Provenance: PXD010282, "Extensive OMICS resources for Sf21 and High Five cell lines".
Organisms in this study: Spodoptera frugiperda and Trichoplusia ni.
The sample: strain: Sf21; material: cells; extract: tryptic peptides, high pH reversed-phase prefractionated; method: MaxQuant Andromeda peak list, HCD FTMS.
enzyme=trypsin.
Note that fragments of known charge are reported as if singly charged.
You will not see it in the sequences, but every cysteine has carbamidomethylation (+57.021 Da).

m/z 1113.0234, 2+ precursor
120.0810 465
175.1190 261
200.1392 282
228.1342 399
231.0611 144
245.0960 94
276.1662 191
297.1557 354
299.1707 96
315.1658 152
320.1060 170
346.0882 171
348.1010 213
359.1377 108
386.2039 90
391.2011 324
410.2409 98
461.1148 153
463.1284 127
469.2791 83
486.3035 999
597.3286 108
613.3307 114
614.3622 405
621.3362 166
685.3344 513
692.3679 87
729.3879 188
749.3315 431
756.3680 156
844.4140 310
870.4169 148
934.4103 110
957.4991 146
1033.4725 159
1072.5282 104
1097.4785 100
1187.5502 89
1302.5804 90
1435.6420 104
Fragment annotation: 391.2011 -> y3 +PM[+15.9949]K; 749.3315 -> y6 +PM[+15.9949]N; 934.4103 -> y8 +NA; 1097.4785 -> y9 +Y; 228.1342 -> b2 +NL; 315.1658 -> b3 +S; 613.3307 -> b6 +LNA; 685.3344 -> y6-CH4SO; 756.3680 -> y7-CH4SO; 870.4169 -> y8-CH4SO; 1033.4725 -> y9-CH4SO; 1435.6420 -> y12-CH4SO; 297.1557 -> b3-H2O; 410.2409 -> b4-H2O; 200.1392 -> a2; 299.1707 -> int(LNA); 359.1377 -> int(PM[+15.9949]N); 386.2039 -> int(SLNA)
Interpretation: NLSLNALCELYNAPM[+15.9949]NPM[+15.9949]K, good, 90%
PTMs: oxidation on M15 and oxidation on M18; Elemental formula: C94H153N25O31S3; Error: -0.2 ppm; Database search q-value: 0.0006; Observed mass: 2224.032 Da; Order not fixed by the main ion series: N1-L2, L4-A6, L7-L10, N12-A13, P14-N16, P17-K19